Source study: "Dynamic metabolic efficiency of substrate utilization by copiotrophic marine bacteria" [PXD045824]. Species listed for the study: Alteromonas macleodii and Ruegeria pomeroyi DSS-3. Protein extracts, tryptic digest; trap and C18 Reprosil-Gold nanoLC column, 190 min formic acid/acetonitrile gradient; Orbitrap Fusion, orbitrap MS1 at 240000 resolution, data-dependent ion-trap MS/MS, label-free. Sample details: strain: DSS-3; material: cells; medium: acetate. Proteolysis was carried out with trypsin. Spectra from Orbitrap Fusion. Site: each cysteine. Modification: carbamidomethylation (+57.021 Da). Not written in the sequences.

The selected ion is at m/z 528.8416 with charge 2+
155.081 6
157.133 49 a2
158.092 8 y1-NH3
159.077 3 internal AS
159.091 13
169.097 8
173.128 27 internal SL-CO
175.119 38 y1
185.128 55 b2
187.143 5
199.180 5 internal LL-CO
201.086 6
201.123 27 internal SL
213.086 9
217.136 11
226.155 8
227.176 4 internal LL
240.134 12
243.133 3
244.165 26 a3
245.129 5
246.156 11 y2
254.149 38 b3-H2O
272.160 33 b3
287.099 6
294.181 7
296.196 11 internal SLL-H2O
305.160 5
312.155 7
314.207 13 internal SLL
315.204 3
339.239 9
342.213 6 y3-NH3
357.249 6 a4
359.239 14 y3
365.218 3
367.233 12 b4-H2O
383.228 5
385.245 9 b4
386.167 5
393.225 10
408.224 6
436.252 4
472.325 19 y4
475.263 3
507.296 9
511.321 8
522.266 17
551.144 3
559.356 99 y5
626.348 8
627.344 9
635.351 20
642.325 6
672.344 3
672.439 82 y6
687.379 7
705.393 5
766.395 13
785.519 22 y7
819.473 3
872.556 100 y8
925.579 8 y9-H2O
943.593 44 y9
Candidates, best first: {"IASLLSIIAR": "99%"}
Calculated mass: 1055.6703 Da | Precursor error: -1.5 ppm | Share of listed intensity explained: 74% | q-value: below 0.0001 | Protein's organism: Ruegeria pomeroyi | Neutral mass: 1055.669 Da | Residues the ladder does not order: none
Likely co-fragmented peptide: VPAPAAPTIMLEAFR/3 at m/z 528.63, with b4 365.218, y3 393.225, b5 436.252, y4 522.266, y5 635.351, b8 705.393, y6 766.395